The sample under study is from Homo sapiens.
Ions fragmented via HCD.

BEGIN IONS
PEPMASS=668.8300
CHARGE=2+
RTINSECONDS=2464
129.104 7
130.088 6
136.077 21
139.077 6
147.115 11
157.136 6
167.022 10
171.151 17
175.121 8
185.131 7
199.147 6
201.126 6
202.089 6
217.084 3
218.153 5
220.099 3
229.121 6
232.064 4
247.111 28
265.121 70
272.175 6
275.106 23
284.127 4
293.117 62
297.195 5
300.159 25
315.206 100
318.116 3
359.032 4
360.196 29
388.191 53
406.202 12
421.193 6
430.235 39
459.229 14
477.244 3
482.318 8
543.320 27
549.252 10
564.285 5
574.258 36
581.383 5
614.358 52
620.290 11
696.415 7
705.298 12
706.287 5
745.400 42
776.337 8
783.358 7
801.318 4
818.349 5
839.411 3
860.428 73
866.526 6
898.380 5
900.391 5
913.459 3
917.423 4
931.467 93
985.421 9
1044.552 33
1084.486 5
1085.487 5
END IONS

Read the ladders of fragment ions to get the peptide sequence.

Precursor (2+) at m/z 668.8300: neutral mass 1335.645 Da.

Here is the y series, read from the C-terminus and starting from water plus a proton (19.018):
y1 147.115: +128.097 = K
y2 218.153: +71.038 = A
y3 315.206: +97.053 = P
y4 430.235: +115.029 = D
y5 543.320: +113.085 = L/I
y6 614.358: +71.038 = A
y7 745.400: +131.042 = M
y8 860.428: +115.028 = D
y9 931.467: +71.039 = A
y10 1044.552: +113.085 = L/I
Whole peptide (MH+) minus the last y ion: 292.10 = a gap, perhaps E + Y

Start at 1.007 (a proton) and follow the b series from the N-terminus:
b2 293.117: +292.110 = a gap, perhaps E + Y
b3 406.202: +113.085 = L/I
b4 477.244: +71.042 = A

So far the sequence reads <gap 292.110>LADMALDPAK, with masses in place of the unread parts. L is written for L/I.

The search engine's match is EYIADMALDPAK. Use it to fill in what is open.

The gap of 292.110 is EY, calculated 292.106.
Calculated mass 1335.638 Da; observed 1335.645 Da.

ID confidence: 99%
Annotation: {"147.115": "y1+", "218.153": "y2+", "315.206": "y3+", "430.235": "y4+", "543.320": "y5+", "614.358": "y6+", "745.400": "y7+", "860.428": "y8+", "931.467": "y9+", "1044.552": "y10+", "293.117": "b2+", "406.202": "b3+", "477.244": "b4+", "129.104": "y1-H2O+", "130.088": "y1-NH3+", "201.126": "y2-NH3+", "297.195": "y3-H2O+", "913.459": "y9-H2O+", "275.106": "b2-H2O+", "388.191": "b3-H2O+", "459.229": "b4-H2O+", "574.258": "b5-H2O+", "705.298": "b6-H2O+", "776.337": "b7-H2O+", "265.121": "a2+", "157.136": "IA-CO internal", "185.131": "IA internal", "229.121": "LD internal", "284.127": "DPA internal", "300.159": "IAD internal", "318.116": "ADM internal", "136.077": "imm(Y)"}